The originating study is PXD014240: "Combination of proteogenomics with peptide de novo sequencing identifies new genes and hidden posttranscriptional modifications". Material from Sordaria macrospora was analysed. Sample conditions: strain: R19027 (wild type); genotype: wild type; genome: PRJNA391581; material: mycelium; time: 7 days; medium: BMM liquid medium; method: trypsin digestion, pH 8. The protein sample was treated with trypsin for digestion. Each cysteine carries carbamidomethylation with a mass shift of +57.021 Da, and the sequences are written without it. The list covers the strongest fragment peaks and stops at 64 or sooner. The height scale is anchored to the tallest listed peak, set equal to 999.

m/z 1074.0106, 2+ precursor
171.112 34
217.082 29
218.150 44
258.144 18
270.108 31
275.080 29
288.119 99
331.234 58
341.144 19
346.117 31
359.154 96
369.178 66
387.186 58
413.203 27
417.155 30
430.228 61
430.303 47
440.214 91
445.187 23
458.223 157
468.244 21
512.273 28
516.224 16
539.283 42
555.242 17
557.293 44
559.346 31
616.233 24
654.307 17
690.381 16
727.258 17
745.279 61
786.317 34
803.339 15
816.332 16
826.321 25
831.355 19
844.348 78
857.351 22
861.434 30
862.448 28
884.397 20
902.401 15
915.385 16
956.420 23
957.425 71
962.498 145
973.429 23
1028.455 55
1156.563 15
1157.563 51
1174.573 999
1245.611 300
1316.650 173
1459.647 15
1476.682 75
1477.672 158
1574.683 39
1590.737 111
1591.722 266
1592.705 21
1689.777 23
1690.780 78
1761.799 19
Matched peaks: 171.112 = b2; 217.082 = int SE; 218.150 = y2; 258.144 = b3; 270.108 = int ASE-H2O; 275.080 = int NC; 288.119 = int ASE; 331.234 = y3; 346.117 = int NCA; 359.154 = int ASEA; 369.178 = b4-H2O; 387.186 = b4; 417.155 = int NCAA; 430.228 = a5; 430.303 = y4; 440.214 = b5-H2O; 445.187 = int AVNC; 458.223 = b5; 539.283 = b6-H2O; 557.293 = b6; 559.346 = y5; 654.307 = b7-NH3; 690.381 = y6; 831.355 = b8; 884.397 = b9-H2O; 902.401 = b9; 956.420 = b10-NH3; 962.498 = y9; 973.429 = b10; 1156.563 = y11-H2O; 1157.563 = y11-NH3; 1174.573 = y11; 1245.611 = y12; 1316.650 = y13; 1459.647 = y14-NH3; 1476.682 = y14; 1590.737 = y15; 1689.777 = y16
Match: VASEAVNCAAPDTGNMEVLAK
Assignment confidence: 99%
Modifications: only the fixed ones; Cleavages seen: 15 of 20; Organism: Sordaria macrospora; Neutral mass: 2146.007 Da; Order not shown by the fragments: V1-A2, P11-D12, T13-N15, A20-K21